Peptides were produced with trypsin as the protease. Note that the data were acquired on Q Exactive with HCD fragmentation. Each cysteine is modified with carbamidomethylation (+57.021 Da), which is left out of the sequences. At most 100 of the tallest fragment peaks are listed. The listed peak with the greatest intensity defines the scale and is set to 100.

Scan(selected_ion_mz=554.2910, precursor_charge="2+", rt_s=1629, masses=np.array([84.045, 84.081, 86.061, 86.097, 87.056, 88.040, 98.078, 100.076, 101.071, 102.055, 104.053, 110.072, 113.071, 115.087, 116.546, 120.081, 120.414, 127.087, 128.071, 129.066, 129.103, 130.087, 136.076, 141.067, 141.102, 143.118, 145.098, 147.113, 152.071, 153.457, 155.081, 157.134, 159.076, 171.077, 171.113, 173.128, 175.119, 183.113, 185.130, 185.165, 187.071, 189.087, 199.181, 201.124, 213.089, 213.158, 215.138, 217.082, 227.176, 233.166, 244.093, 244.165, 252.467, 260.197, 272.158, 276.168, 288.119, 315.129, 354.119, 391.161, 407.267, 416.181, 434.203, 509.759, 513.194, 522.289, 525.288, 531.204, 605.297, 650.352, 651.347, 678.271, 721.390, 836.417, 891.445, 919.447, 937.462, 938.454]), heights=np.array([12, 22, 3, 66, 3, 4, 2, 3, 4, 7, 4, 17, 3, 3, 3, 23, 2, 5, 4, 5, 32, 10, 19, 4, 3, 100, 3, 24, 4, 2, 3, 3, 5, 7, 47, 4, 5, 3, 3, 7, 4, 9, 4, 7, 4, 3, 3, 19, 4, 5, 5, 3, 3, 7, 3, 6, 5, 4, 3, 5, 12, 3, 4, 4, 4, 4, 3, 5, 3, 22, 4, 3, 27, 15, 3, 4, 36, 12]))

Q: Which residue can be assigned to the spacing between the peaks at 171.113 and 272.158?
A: A residue mass of 101.048, that of threonine (T), matches the observed gap of 101.045.

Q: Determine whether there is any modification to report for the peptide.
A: No.

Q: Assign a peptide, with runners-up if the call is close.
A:
#1 AVTDAGADFIK (99%)

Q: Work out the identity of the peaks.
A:
84.081 K-NH3 immonium
86.097 L/I immonium
88.040 D immonium
101.071 AG-CO internal
120.081 F immonium
129.066 AG internal
129.103 y1-H2O
130.087 y1-NH3
143.118 a2
147.113 y1
159.076 DA-CO internal
171.113 b2
173.128 VT-CO internal
183.113 VT-H2O internal
187.071 DA internal
189.087 TD-CO internal
201.124 VT internal
217.082 TD internal
244.093 DAG internal
244.165 a3
260.197 y2
272.158 b3
288.119 TDA internal
315.129 DAGA internal
391.161 GADF internal
407.267 y3
509.759 y10-H2O++
522.289 y4
650.352 y6
721.390 y7
836.417 y8
919.447 y9-H2O
937.462 y9